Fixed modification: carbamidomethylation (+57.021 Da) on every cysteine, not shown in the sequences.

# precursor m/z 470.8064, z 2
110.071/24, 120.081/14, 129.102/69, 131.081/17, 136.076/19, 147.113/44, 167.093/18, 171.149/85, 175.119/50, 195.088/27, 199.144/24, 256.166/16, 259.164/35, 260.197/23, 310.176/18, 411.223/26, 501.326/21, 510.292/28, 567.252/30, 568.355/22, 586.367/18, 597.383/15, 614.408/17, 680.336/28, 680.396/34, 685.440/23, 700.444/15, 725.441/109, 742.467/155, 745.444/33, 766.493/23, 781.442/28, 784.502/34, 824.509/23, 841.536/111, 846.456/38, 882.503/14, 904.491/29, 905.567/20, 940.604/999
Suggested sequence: VVGALIGRR [confident]
Calculated mass: 939.5978 Da; Share of listed intensity explained: 70%; Order not fixed by the main ion series: I6-R8
Fragment matches: 171.149 = a(2); 175.119 = y(1); 199.144 = b(2); 256.166 = b(3); 501.326 = y(4); 597.383 = y(5)-17; 614.408 = y(5); 685.440 = y(6); 725.441 = y(7)-17; 742.467 = y(7); 766.493 = b(8); 824.509 = y(8)-17; 841.536 = y(8); 940.604 = parent

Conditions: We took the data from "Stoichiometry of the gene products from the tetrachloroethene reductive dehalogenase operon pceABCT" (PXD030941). Proteolytic enzyme: trypsin. The instrument used was Orbitrap Exploris 480.